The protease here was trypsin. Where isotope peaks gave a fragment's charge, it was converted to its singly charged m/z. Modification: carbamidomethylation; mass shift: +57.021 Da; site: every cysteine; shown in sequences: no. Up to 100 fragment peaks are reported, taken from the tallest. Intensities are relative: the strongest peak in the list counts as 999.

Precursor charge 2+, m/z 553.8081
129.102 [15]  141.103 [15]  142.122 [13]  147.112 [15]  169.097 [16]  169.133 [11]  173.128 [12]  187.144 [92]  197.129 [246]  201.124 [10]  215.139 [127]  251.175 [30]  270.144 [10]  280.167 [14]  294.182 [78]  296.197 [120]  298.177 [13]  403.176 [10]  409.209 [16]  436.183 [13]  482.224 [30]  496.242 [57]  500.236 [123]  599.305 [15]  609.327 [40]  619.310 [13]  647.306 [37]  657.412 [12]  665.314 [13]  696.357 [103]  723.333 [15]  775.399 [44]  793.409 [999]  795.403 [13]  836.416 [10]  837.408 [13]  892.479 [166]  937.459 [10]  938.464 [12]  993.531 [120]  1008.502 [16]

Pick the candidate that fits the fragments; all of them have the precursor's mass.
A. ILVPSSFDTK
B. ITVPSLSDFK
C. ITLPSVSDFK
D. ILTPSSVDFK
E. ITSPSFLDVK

ITVPSLSDFK, option B.

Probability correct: 0.99
Fragment annotation:
mz,ion
129.10,y1-H2O
147.11,y1
173.13,int TV-CO
187.14,a2
197.13,b2-H2O
201.12,int TV
215.14,b2
280.17,int TVP-H2O
294.18,y2
296.20,b3-H2O
298.18,int TVP
409.21,y3
496.24,y4
500.24,int PSLSD
609.33,y5
647.31,int PSLSDF
696.36,y6
775.40,y7-H2O
793.41,y7
892.48,y8
993.53,y9